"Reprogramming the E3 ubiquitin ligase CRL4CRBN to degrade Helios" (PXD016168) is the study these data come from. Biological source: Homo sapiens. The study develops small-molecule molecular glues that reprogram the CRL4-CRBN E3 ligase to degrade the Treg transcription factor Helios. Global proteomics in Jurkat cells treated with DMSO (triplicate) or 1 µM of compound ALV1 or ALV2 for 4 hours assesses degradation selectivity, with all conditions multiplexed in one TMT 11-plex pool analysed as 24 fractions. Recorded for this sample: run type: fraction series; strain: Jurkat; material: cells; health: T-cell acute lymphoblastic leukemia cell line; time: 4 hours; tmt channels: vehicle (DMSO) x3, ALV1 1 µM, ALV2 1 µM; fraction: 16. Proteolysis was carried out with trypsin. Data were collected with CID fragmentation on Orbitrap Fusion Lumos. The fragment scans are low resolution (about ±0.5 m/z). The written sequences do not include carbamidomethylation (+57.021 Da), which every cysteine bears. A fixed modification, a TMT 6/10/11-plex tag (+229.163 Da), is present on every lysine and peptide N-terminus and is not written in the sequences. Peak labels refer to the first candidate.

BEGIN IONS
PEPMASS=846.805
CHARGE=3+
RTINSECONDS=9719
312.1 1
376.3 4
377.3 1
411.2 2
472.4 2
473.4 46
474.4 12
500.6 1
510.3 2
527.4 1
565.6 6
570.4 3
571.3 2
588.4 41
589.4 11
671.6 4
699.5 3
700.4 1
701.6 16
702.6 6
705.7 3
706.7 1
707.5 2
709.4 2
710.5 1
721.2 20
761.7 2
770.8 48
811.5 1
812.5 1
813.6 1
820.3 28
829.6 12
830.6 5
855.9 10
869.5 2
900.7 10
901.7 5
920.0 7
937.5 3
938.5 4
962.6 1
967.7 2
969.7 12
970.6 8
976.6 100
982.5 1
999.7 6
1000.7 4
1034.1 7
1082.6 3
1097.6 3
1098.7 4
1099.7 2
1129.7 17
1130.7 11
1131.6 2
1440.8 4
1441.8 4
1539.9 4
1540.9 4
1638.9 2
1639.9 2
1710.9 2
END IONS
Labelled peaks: 376.3 (y1); 377.3 (y1+i); 473.4 (y2); 474.4 (y2+i); 588.4 (y3); 589.4 (y3+i); 699.5 (b4); 700.4 (b4+i); 701.6 (y4); 702.6 (y4+i); 705.7 (y11^2); 721.2 (b11^2); 770.8 (b12^2); 820.3 (b13^2); 829.6 (y5); 830.6 (y5+i); 855.9 (b14^2); 900.7 (y6); 901.7 (y6+i); 969.7 (b7); 970.6 (b7+i); 999.7 (y7); 1000.7 (y7+i); 1098.7 (y8); 1099.7 (y8+i); 1129.7 (b8); 1130.7 (b8+i); 1440.8 (b11); 1441.8 (b11+i); 1539.9 (b12); 1540.9 (b12+i); 1638.9 (b13); 1639.9 (b13+i)
Best hit: VQIEAAQCPDVVVAQIDPK (prob. 99%)
Elemental formula: C106[13C]8H190N26[15N]2O34S
Theoretical neutral mass: 2537.3929 Da
Intensity explained: 68%
Species: Homo sapiens
Order taken from the database: V1-E4, A5-Q7, P9-V11